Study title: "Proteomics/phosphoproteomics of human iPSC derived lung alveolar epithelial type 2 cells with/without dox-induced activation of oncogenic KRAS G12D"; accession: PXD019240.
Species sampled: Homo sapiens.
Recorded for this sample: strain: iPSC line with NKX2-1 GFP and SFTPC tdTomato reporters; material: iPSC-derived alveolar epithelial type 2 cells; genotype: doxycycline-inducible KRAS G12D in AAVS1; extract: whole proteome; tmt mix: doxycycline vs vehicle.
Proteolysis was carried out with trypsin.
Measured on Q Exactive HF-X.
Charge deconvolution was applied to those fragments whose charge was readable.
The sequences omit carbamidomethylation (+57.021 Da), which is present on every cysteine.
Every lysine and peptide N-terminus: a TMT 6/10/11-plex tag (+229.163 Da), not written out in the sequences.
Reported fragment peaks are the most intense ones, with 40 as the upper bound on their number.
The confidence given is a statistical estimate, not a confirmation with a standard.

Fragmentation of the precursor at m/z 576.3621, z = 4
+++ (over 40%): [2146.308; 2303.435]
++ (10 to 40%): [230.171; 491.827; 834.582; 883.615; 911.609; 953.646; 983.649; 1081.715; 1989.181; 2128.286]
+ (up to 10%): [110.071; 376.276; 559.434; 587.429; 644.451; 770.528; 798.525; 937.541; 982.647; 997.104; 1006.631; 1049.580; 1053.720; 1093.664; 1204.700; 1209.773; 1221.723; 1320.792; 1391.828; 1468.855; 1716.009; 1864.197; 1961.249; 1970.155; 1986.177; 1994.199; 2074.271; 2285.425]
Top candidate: KGPGLAVQSGDKTK (confident)
PTMs: only the fixed ones; Chemical formula: C91[13C]16H184N22[15N]4O28; Monoisotopic mass: 2301.4192 Da; Mass error: +0.1 ppm; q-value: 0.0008; Protein: RNA-binding protein 14 (RBM14, Q96PK6); Position in protein: 153-166; Organism: Homo sapiens
What each peak is: 376.276 -> y1, 834.582 -> y3, 1006.631 -> y5, 1093.664 -> y6, 1221.723 -> y7, 1320.792 -> y8, 1391.828 -> y9, 1716.009 -> y13, 587.429 -> b1, 644.451 -> b2, 798.525 -> b4, 911.609 -> b5, 982.647 -> b6, 491.827 -> b6²⁺, 1081.715 -> b7, 1209.773 -> b8, 1468.855 -> b11, 1204.700 -> y7-NH3, 559.434 -> a1, 770.528 -> a4, 883.615 -> a5, 1053.720 -> a7, 230.171 -> intact tag